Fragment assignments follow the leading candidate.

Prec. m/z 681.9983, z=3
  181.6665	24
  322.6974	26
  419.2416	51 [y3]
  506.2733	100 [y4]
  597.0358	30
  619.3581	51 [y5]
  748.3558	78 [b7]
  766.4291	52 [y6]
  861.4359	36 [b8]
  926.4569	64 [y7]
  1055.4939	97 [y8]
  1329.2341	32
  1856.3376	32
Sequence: KSSSETQIQEC(cam)FLSPFR 99%
Molecular formula: C88H138N24O30S
Calculated monoisotopic mass: 2042.9731 Da
Matched intensity: 78%
Organism: Homo sapiens
Observed mass: 2042.973 Da
Order taken from the database: K1-Q7, P15-R17

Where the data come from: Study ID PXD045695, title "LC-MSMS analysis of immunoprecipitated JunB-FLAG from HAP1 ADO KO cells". Organism of origin: Homo sapiens. Conditions of this sample: strain: HAP1; material: cells; genotype: ADO knockout, transfected with JUNB-FLAG plasmid; health: chronic myelogenous leukemia derived cell line; treatment: non-targeting control siRNA; dose: 25 nM siRNA; medium: IMDM; extract: JUNB-FLAG immunoprecipitation (Flag-Trap), Arg-C digest. Tandem mass spectra were obtained on Orbitrap Eclipse by means of HCD fragmentation.